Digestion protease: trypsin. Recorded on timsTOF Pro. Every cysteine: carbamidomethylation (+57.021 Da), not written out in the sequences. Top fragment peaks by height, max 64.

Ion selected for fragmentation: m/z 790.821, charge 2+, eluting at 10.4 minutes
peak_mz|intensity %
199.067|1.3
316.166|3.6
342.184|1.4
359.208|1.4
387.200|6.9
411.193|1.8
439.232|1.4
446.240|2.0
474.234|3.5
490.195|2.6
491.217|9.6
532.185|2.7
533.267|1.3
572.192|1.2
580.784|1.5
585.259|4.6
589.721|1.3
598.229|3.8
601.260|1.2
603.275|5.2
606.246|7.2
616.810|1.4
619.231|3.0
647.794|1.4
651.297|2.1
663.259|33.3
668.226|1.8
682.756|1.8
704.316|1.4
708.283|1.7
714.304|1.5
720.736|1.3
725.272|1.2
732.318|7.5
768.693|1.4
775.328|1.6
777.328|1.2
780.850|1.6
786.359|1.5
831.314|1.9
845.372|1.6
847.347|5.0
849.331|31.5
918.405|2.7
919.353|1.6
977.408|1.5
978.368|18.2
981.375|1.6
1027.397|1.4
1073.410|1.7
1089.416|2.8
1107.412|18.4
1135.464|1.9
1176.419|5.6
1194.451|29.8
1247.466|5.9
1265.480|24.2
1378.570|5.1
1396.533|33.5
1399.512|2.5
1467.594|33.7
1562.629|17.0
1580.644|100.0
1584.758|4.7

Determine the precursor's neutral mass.
1579.627 Da [(m/z − 1.00728) × 2].

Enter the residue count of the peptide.
The peptide has 15 residues.

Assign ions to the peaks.
491.22 is y4, 606.25 is y5 +D, 663.26 is y6 +G, 849.33 is y8 +DA, 978.37 is y9 +E, 1107.41 is y10 +E, 1194.45 is y11 +S, 1265.48 is y12 +A, 1396.53 is y13 +M, 316.17 is b3 +IAM, 387.20 is b4 +A, 474.23 is b5 +S, 603.28 is b6 +E, 732.32 is b7 +E, 847.35 is b8 +D, 831.31 is y8-H2O, 1089.42 is y10-H2O, 1176.42 is y11-H2O, 1247.47 is y12-H2O, 725.27 is y14-H2O++, 585.26 is b6-H2O, 714.30 is b7-H2O, 359.21 is a4, 446.24 is a5, 1580.64 is prec

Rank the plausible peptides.
IAMASEEDAGDSDNR
Match probability: 99%